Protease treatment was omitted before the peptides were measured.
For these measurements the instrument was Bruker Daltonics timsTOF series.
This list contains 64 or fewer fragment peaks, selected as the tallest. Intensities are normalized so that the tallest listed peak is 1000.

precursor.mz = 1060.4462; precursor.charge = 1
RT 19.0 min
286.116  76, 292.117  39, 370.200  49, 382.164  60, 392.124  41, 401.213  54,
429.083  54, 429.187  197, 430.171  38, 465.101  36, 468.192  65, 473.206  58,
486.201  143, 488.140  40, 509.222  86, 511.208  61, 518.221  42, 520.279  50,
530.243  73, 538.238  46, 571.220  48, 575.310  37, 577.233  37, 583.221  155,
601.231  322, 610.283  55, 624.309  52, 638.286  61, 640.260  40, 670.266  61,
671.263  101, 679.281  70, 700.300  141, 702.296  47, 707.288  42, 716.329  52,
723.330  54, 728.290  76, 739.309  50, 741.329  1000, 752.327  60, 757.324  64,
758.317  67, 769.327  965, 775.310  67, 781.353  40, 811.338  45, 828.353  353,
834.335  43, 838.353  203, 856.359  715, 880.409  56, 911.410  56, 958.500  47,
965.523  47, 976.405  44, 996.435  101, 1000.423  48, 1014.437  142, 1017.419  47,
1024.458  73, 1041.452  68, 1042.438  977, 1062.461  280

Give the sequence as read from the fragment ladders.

The neutral mass calculated from the precursor m/z 1060.4462 and charge 1+ is 1059.439 Da.

y ions: C-terminus first, starting mass water plus a proton (19.018):
y? 429.187: +410.169 = unidentified residues
y? 486.201: +57.014 = G
y? 601.231: +115.030 = D
y? 700.300: +99.069 = V
y? 757.324: +57.024 = G
y? 828.353: +71.029 = A
Delta (MH+ - last y): 232.09 = a gap, perhaps M + T

b series, read from the N-terminus, starting from a proton (1.007):
b? 769.327: +768.320 = unidentified residues
b? 856.359: +87.032 = S
Mass difference, last b ion to MH+ minus H2O: 186.08 = W

Given the precursor mass, the b ion at 769.327 and the y ion at 429.187 break bonds that are 137.06 apart: H

Partial sequence: [gap 232.09]AGVDGHSW.

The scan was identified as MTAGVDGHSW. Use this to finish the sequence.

The gap of 232.09 is MT, calculated 232.088.
Peptide mass: 1059.444 Da (calculated).

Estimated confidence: almost certain
Assignments:
  429.187 y3
  468.192 y4-H2O
  486.201 y4
  583.221 y5-H2O
  601.231 y5
  700.300 y6
  739.309 y7-H2O
  741.329 a8
  757.324 y7
  769.327 b8
  828.353 y8
  838.353 b9-H2O
  856.359 b9
  911.410 y9-H2O
  1042.438 parent-H2O